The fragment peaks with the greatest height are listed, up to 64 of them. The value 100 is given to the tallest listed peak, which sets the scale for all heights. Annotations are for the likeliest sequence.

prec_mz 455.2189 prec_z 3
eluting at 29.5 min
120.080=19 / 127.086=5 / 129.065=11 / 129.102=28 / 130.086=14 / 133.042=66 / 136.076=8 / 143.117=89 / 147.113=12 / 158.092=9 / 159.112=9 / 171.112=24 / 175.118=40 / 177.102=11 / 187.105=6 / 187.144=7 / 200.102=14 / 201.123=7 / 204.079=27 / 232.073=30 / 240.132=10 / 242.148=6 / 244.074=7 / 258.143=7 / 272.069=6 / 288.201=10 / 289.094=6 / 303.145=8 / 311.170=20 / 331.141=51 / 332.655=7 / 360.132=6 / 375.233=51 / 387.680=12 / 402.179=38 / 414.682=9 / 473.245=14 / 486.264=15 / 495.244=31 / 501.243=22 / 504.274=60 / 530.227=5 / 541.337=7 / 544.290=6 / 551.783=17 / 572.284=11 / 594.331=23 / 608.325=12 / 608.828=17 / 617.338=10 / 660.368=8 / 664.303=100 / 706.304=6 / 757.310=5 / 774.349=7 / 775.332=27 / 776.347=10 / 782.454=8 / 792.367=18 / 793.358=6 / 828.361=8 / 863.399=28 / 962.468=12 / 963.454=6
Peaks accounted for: 133.042: immonium C(cam); 143.117: a2; 158.092: y1-NH3; 171.112: b2; 175.118: y1; 200.102: int. AQ; 201.123: int. SL; 204.079: int. C(cam)A-CO; 232.073: int. C(cam)A; 242.148: int. AVA; 288.201: y2; 289.094: int. QC(cam); 303.145: a3; 331.141: b3; 332.655: y5^2; 360.132: int. AQC(cam); 375.233: y3; 387.680: y6-H2O^2; 402.179: b4; 486.264: y4-H2O; 501.243: b5; 504.274: y4; 544.290: a6; 572.284: b6; 664.303: y5; 774.349: y6-H2O; 775.332: y6-NH3; 792.367: y6; 863.399: y7; 962.468: y8
Interpretation: GLC(cam)AVAQC(cam)ESLR
Conf.: 99%
Also possible: none
Modifications: carbamidomethylation on C3 and carbamidomethylation on C8
Theoretical neutral mass: 1362.6384 Da
Bonds covered: 10 of 11
Protein: Small ribosomal subunit protein uS3 (rps-3, P48152)
Protein's organism: Caenorhabditis elegans
Measured neutral mass: 1362.635 Da
Order taken from the database: G1-L2

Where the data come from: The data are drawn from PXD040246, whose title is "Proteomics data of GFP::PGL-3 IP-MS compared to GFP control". Organism: Caenorhabditis elegans. Recorded for this sample: material: embryos; treatment: heat stress (26 °C); extract: GFP-Trap immunoprecipitation. The proteins were cleaved with trypsin. The peptide ions were fragmented by HCD; the mass spectrometer was Orbitrap Exploris 480.